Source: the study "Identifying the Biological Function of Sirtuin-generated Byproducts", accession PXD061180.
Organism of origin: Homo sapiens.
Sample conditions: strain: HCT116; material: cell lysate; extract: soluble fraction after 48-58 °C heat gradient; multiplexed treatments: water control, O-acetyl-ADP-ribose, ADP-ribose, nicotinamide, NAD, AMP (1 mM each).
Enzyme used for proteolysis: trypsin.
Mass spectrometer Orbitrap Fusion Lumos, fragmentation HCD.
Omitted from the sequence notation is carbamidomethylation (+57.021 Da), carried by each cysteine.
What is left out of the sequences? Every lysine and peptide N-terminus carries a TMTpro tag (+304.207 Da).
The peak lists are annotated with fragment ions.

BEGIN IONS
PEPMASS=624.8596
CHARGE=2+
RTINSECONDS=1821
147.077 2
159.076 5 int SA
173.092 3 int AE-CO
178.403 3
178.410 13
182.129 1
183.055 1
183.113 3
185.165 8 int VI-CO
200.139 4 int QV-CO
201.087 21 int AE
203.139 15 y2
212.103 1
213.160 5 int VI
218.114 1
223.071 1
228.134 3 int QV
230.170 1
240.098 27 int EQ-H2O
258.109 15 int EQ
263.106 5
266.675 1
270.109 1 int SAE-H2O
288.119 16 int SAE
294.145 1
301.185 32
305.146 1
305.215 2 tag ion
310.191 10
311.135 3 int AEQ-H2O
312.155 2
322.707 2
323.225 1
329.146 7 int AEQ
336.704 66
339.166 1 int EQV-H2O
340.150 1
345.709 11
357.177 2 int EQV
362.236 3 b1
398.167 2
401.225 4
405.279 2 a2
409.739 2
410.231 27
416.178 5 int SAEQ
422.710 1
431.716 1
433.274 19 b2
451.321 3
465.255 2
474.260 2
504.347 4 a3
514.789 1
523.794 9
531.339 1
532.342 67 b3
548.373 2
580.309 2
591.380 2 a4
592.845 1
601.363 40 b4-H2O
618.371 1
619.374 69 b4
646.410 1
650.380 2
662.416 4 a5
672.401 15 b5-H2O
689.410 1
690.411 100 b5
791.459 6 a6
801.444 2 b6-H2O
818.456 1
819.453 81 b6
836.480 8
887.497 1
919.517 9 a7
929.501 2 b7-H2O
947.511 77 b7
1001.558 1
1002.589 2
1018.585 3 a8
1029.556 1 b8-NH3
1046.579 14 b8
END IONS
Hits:
  GAVSAEQVIA, 0.99
Molecular formula: C48[13C]7H94N12[15N]2O18
Calculated monoisotopic mass: 1247.7046 Da
Mass error: +0.0 ppm
Share of listed intensity explained: 73%
Cleavages seen: 8 of 9
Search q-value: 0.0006
Species: Homo sapiens
Peptide ends: one end was not made by the enzyme